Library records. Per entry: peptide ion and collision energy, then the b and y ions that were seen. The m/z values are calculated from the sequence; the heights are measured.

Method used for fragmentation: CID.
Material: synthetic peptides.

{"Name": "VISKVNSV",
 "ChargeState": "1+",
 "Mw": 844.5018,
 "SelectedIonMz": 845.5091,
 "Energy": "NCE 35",
 "ms2": [[527.355, 100, "b5"], [728.430, 82, "b7"], [633.357, 77, "y6"], [641.398, 61, "b6"], [428.287, 35, "b4"], [546.325, 23, "y5"], [746.441, 12, "y7"], [300.192, 4, "b3"], [418.230, 2, "y4"]]}

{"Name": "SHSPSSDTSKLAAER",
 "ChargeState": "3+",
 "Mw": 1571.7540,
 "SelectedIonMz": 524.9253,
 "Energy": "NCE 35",
 "ms2": [[631.323, 100, "y12²⁺"], [674.839, 49, "y13²⁺"], [225.098, 20, "b2"], [438.251, 13, "y8²⁺"], [559.320, 10, "y5"], [446.236, 8, "y4"], [312.130, 7, "b3"], [496.215, 6, "b5"], [507.728, 6, "b10²⁺"], [375.199, 3, "y3"], [583.247, 3, "b6"], [698.274, 3, "b7"], [344.211, 2, "y6²⁺"], [539.280, 2, "y10²⁺"], [687.415, 2, "y6"], [699.828, 2, "b14²⁺"], [175.119, 1, "y1"], [387.727, 1, "y7²⁺"], [564.270, 1, "b11²⁺"], [875.495, 1, "y8"], [886.354, 1, "b9"]]}

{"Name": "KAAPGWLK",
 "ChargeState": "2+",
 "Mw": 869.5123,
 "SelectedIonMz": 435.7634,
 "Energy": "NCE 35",
 "ms2": [[742.425, 100, "y7"], [671.388, 54, "y6"], [600.350, 49, "y5"], [724.414, 18, "b7"], [147.113, 8, "y1"], [271.176, 8, "b3"], [446.276, 8, "y3"], [611.330, 8, "b6"], [200.139, 5, "b2"], [260.197, 5, "y2"], [371.716, 3, "y7²⁺"], [425.251, 3, "b5"], [503.298, 3, "y4"]]}

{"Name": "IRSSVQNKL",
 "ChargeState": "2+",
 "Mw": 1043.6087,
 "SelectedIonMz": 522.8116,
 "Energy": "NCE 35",
 "ms2": [[671.383, 100, "b6"], [785.426, 63, "b7"], [543.325, 57, "b5"], [466.270, 53, "y8²⁺"], [457.264, 23, "b8²⁺"], [336.195, 12, "b6²⁺"], [260.197, 10, "y2"], [270.192, 10, "b2"], [374.240, 10, "y3"], [688.399, 8, "y6"], [357.224, 7, "b3"], [444.257, 7, "b4"], [775.431, 7, "y7"], [913.521, 7, "b8"], [393.217, 3, "b7²⁺"], [502.298, 3, "y4"]]}

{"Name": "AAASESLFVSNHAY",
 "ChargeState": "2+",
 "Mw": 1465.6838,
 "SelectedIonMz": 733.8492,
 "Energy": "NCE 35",
 "ms2": [[591.252, 100, "y5"], [837.389, 73, "y7"], [643.312, 44, "b13²⁺"], [690.321, 44, "y6"], [876.446, 40, "b9"], [1037.505, 30, "y9"], [607.794, 20, "b12²⁺"], [630.309, 18, "b7"], [950.473, 18, "y8"], [662.812, 16, "y12²⁺"], [504.220, 15, "y4"], [777.378, 13, "b8"], [698.331, 9, "y13²⁺"], [963.478, 8, "b10"], [1166.548, 8, "y10"], [1214.580, 8, "b12"], [627.293, 7, "y11²⁺"], [430.193, 6, "b5"], [1253.580, 6, "y11"], [390.177, 5, "y3"], [1285.617, 4, "b13"], [301.151, 3, "b4"], [517.225, 3, "b6"], [1077.521, 3, "b11"], [253.118, 2, "y2"], [519.256, 2, "y9²⁺"], [1324.617, 2, "y12"], [475.740, 1, "y8²⁺"], [583.777, 1, "y10²⁺"]]}

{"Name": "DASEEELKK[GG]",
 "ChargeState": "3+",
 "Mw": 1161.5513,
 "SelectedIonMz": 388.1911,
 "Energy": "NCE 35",
 "ms2": [[488.751, 100, "y7²⁺"], [187.071, 15, "b2"], [524.269, 11, "y8²⁺"], [445.235, 6, "y6²⁺"], [251.671, 3, "y3²⁺"], [502.335, 3, "y3"], [760.420, 3, "y5"], [261.156, 2, "y1"], [274.103, 2, "b3"], [631.377, 1, "y4"]]}

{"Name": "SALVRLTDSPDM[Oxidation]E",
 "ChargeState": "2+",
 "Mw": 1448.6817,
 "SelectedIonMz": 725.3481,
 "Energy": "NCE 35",
 "ms2": [[943.521, 100, "b9"], [507.176, 76, "y4"], [856.489, 72, "b8"], [594.208, 58, "y5"], [651.822, 48, "b12²⁺"], [741.462, 38, "b7"], [709.234, 23, "y6"], [527.330, 21, "b5"], [640.414, 20, "b6"], [923.366, 17, "y8"], [1079.467, 13, "y9"], [810.282, 12, "y7"], [646.314, 11, "y11²⁺"], [1155.600, 9, "b11"], [295.096, 7, "y2"], [578.304, 7, "b11²⁺"], [1178.536, 5, "y10"], [272.160, 4, "b3"], [371.229, 4, "b4"], [589.772, 4, "y10²⁺"], [410.123, 3, "y3"], [681.832, 2, "y12²⁺"], [1040.573, 2, "b10"], [1302.636, 1, "b12"]]}

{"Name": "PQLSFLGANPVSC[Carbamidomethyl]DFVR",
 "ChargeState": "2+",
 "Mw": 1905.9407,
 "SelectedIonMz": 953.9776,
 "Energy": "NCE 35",
 "ms2": [[1221.568, 100, "y11"], [979.467, 87, "y8"], [1093.510, 47, "y9"], [1334.652, 35, "y12"], [1164.547, 34, "y10"], [783.345, 31, "y6"], [928.489, 31, "b9"], [1568.753, 20, "y14"], [686.387, 17, "b6"], [1481.721, 14, "y13"], [1681.837, 14, "y15"], [814.446, 13, "b8"], [573.303, 12, "b5"], [696.313, 12, "y5"], [841.422, 10, "y15²⁺"], [1124.610, 10, "b11"], [339.203, 9, "b3"], [882.414, 9, "y7"], [1732.836, 9, "b16"], [536.283, 7, "y4"], [1486.699, 7, "b14"], [743.409, 6, "b7"], [905.451, 6, "y16²⁺"], [784.880, 5, "y14²⁺"], [421.256, 4, "y3"], [426.235, 4, "b4"], [1025.542, 4, "b10"], [1211.642, 4, "b12"], [1633.768, 3, "b15"], [490.237, 2, "y8²⁺"], [582.777, 2, "y10²⁺"], [611.288, 2, "y11²⁺"], [741.364, 2, "y13²⁺"], [1371.673, 2, "b13"], [274.187, 1, "y2"], [547.258, 1, "y9²⁺"]]}

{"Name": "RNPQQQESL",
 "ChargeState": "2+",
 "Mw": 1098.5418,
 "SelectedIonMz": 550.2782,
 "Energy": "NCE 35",
 "ms2": [[484.731, 100, "b8²⁺"], [476.235, 66, "y4"], [881.422, 38, "b7"], [624.321, 26, "b5"], [496.263, 20, "b4"], [441.215, 19, "b7²⁺"], [752.380, 19, "b6"], [829.405, 19, "y7"], [219.134, 17, "y2"], [271.151, 16, "b2"], [604.294, 10, "y5"], [968.454, 7, "b8"], [348.177, 5, "y3"], [376.694, 5, "b6²⁺"], [368.204, 2, "b3"], [732.352, 1, "y6"]]}

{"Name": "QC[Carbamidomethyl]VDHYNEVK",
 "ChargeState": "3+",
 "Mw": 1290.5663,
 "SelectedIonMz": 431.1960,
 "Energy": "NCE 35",
 "ms2": [[502.246, 100, "y8²⁺"], [452.712, 81, "y7²⁺"], [246.181, 54, "y2"], [395.198, 20, "y6²⁺"], [523.703, 19, "b8²⁺"], [652.330, 14, "y5"], [582.261, 11, "y9²⁺"], [489.267, 7, "y4"], [573.238, 7, "b9²⁺"], [147.113, 6, "y1"], [388.165, 5, "b3"], [402.161, 5, "b6²⁺"], [320.629, 3, "b5²⁺"], [375.224, 3, "y3"], [289.096, 2, "b2"], [326.669, 2, "y5²⁺"], [245.137, 1, "y4²⁺"], [459.182, 1, "b7²⁺"]]}